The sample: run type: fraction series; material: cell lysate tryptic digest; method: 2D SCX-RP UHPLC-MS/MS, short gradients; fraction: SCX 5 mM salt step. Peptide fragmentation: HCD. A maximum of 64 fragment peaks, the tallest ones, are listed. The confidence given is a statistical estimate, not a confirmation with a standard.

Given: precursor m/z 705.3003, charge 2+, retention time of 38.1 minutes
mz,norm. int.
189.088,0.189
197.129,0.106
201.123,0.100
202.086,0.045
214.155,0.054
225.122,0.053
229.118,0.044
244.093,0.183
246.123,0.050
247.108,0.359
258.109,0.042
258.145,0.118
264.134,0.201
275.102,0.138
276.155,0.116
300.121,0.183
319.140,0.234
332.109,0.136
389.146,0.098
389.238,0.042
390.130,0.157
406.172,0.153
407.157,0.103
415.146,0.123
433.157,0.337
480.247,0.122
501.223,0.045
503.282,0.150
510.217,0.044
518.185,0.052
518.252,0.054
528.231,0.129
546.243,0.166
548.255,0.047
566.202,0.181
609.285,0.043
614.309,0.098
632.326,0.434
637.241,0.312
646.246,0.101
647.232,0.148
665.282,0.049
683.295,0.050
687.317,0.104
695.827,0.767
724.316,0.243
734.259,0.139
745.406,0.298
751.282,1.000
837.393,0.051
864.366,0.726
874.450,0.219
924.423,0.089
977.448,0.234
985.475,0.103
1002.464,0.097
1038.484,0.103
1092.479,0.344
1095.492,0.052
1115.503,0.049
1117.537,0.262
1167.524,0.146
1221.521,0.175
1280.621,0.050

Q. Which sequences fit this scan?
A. TSEDLINAC[Carbamidomethyl]SHY
Confidence in the match: good, 90%
Close rivals: none found

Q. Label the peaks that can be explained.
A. 319.140 is y2, 406.172 is y3, 566.202 is y4, 637.241 is y5, 751.282 is y6, 864.366 is y7, 977.448 is y8, 1092.479 is y9, 1221.521 is y10, 189.088 is b2, 433.157 is b4, 546.243 is b5, 734.259 is y6-NH3, 300.121 is b3-H2O, 415.146 is b4-H2O, 528.231 is b5-H2O, 201.123 is internal DL-CO, 229.118 is internal DL, 332.109 is internal SED
Probable second peptide in the scan: QYDQEIENLEK (2+), giving 276.155 is y2, 389.238 is y3, 407.157 is b3, 503.282 is y4, 632.326 is y5, 745.406 is y6, 874.450 is y7, 1117.537 is y9